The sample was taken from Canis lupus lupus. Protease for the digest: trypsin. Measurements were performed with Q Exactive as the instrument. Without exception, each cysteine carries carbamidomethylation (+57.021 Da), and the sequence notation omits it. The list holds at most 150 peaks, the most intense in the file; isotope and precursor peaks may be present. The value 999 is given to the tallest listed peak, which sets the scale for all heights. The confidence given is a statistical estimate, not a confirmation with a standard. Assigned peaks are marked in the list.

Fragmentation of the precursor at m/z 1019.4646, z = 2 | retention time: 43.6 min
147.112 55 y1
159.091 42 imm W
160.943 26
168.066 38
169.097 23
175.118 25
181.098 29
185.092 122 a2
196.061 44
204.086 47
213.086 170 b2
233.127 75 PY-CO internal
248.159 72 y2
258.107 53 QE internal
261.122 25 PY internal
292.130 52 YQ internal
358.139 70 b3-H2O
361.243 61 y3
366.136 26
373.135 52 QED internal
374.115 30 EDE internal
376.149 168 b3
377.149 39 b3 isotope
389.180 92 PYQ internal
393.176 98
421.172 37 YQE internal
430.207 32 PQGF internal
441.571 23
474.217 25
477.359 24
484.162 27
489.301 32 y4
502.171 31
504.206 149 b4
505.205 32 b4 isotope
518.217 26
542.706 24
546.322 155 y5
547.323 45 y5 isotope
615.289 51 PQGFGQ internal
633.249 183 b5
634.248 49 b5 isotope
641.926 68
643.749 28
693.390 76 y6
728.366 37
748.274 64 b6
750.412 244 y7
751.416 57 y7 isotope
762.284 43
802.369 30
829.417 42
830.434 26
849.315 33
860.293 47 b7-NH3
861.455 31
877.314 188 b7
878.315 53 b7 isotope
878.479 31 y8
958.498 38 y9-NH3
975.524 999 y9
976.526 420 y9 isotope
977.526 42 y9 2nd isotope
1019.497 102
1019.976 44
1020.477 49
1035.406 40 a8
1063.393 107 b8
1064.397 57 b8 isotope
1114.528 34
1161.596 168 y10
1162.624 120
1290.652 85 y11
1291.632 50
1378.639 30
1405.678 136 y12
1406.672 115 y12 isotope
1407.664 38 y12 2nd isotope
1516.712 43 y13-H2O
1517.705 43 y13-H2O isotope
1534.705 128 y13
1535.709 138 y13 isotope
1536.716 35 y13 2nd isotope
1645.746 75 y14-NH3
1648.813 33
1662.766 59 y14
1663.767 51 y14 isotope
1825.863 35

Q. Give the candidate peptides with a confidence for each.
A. {"DPYQEDEWPQGFGQLTK": "very strong"}

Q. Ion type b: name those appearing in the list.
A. b2, b3, b4, b5, b6, b7 and b8.

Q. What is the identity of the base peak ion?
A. mz=975.524; ion=y9; description=the last 9 residues (PQGFGQLTK), charge 1+